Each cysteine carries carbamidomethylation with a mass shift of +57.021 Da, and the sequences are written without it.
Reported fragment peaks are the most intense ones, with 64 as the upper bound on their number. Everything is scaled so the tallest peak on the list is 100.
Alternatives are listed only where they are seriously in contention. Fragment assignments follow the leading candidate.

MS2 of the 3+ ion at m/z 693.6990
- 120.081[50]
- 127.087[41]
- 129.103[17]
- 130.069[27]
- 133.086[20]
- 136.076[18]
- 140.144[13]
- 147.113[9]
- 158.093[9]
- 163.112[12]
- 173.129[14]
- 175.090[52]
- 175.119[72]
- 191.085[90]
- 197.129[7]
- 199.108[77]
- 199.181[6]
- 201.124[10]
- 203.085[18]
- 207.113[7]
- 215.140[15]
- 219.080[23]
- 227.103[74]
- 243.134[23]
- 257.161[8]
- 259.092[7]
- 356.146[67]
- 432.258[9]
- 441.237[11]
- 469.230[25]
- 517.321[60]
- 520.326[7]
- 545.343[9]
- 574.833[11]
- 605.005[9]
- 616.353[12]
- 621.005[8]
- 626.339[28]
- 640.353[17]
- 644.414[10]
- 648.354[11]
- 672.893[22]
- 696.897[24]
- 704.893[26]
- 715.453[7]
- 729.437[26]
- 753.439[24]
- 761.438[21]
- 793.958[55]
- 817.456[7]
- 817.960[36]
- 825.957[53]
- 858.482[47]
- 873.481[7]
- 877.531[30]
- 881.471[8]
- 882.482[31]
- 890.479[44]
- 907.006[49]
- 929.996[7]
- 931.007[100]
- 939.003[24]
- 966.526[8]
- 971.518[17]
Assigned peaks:
- Imm-F, 120.081
- y1-NH3, 158.093
- y1, 175.119
- a2, 191.085
- b2, 219.080
- y2-NH3, 257.161
- int. PEE, 356.146
- int. PEEI, 469.230
- y8++, 517.321
- y4, 520.326
- y9++, 574.833
- y15+++, 621.005
- y10++, 640.353
- y11++, 696.897
- y12++, 753.439
- y13++, 817.960
- y14-H2O++, 873.481
- y7, 877.531
- y14++, 882.482
- y15++, 931.007
- y16++, 966.526
Candidate: M(ox)APEEIIMDRPFLFVVR, probability 95%; MAPEEIIM(ox)DRPFLFVVR, probability 5%
Mods: oxidation on M1
Precursor error: +2.8 ppm
Matched intensity: 42%
Backbone bonds with an ion: 12 of 16
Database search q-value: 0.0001
Observed mass: 2078.075 Da

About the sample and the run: Source species: Homo sapiens. Recorded for this sample: strain: Panc-1; material: pancreatic ductal adenocarcinoma cells; treatment: pull-down with bait Flag-PAI-1; extract: anti-Flag immunoprecipitate. Proteolysis was carried out with trypsin. Run on Q Exactive Plus, fragmented with HCD.